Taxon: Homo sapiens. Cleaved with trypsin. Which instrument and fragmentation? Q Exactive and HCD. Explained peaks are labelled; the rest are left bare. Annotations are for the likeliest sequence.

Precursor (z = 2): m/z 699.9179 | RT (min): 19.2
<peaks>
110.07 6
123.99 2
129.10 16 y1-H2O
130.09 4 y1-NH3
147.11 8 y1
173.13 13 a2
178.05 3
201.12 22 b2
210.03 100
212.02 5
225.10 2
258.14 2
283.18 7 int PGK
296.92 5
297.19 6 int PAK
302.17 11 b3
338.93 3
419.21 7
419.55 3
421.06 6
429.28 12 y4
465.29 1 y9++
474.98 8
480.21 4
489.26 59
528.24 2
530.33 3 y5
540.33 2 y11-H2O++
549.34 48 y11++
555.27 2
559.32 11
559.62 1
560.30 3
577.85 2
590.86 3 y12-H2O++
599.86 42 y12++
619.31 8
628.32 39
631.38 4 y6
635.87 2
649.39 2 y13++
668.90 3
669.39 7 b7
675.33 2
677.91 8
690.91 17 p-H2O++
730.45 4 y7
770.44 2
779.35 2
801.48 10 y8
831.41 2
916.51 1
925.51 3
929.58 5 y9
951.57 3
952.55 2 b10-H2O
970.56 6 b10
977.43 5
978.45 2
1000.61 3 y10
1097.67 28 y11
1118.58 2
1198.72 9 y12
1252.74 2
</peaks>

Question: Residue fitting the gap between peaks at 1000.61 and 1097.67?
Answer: The gap is 97.06, which matches proline (P), residue mass 97.05.

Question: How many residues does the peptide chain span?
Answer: It has 14 residues.

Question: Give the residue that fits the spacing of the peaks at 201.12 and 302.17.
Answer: The peaks are 101.05 apart, matching threonine (T) with residue mass 101.05.

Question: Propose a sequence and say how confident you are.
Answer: TVTPAKAVTTPGKK
Certainty: very high, 99%
Lower-ranked matches: none close

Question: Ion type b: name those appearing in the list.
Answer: b2, b3, b7 and b10.

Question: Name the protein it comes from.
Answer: Nucleolin (NCL, P19338), residues 97 to 110.

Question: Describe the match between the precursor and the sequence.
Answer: The m/z calculates to 699.9194, so the error is -2.1 ppm.